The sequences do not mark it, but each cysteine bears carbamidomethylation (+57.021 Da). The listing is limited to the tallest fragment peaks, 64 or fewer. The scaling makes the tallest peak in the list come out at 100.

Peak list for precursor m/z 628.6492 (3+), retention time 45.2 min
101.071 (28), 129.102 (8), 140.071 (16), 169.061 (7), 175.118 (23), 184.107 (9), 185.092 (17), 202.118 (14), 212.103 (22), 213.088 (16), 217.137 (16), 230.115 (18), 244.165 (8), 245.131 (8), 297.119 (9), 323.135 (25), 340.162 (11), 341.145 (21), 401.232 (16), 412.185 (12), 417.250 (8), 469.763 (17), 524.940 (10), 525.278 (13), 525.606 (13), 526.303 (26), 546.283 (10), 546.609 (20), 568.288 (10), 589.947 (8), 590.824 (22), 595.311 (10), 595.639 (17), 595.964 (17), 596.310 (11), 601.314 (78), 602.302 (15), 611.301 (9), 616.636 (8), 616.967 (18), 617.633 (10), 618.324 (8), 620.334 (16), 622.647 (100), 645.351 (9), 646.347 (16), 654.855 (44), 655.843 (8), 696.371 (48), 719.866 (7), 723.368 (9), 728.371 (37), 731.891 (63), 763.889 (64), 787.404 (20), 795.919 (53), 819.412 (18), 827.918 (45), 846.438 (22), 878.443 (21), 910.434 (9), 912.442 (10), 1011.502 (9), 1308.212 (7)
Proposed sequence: QTQAM[+15.9949]QELHRVELER
Estimated confidence: 99%
Other possibilities: none close
Modified residues: oxidation on M5
Formula: C77H130N26O27S
Calculated mass: 1882.9319 Da
Precursor error: -3.3 ppm
Bonds covered: 13 of 14
Species: Homo sapiens
Order not shown by the fragments: L13-E14
Peak identities:
101.071: a1
175.118: y1
202.118: a2
212.103: b2-H2O
213.088: b2-NH3
230.115: b2
340.162: b3-H2O
341.145: b3-NH3
401.232: y6²⁺
412.185: b4-NH3
417.250: y3
469.763: y7²⁺
526.303: y8²⁺
546.283: y4
590.824: y9²⁺
622.647: precursor-H2O³⁺
645.351: y5
646.347: y10-NH3²⁺
654.855: y10²⁺
696.371: y11-CH4SO²⁺
719.866: y11-NH3²⁺
728.371: y11²⁺
731.891: y12-CH4SO²⁺
763.889: y12²⁺
795.919: y13-CH4SO²⁺
819.412: y13-NH3²⁺
827.918: y13²⁺
846.438: y14-CH4SO²⁺
878.443: y14²⁺

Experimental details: The sample was prepared from Homo sapiens. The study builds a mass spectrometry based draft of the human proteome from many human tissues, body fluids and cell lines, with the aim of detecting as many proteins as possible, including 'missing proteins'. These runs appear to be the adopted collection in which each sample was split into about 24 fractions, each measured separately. Peptides were produced with trypsin as the protease. Peptides were fragmented with HCD.